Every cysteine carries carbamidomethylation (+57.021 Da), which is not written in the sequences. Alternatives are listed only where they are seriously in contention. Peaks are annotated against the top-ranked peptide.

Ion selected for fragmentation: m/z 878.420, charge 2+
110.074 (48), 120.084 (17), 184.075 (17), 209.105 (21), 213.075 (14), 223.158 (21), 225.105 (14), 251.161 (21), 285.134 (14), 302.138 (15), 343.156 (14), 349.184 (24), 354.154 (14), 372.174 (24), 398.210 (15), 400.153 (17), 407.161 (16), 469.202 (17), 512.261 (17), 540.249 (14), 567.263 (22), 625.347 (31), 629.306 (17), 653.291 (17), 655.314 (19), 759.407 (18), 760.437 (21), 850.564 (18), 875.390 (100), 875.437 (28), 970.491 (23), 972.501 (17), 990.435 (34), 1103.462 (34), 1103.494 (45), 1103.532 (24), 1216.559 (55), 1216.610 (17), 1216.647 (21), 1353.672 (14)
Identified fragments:
655.314 y6
875.390 y8
990.435 y9
1103.532 y10
1216.610 y11
1353.672 y12
540.249 b5
567.263 y5-NH3
512.261 a5
407.161 N(deam)GYA internal
110.074 Imm-H
Match: APSFHIIN(deam)GYAHSNAR
Confidence in the match: probable, 90%
Other candidates: -
Elemental formula: C78H114N24O23 | Calculated monoisotopic mass: 1754.8489 Da | Intensity explained: 34% | Bond coverage: 6 of 15 | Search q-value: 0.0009 | Protein: Elongation factor Ts (tsf, A0AAE7P6B7) | Location: 148-163 | Neutral mass: 1754.825 Da | Order taken from the database: A1-F4, G9-Y10, A11-R16

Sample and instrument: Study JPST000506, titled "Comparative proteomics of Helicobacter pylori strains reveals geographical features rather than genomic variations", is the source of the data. Sample details: organism: Helicobacter pylori. The protease here was trypsin.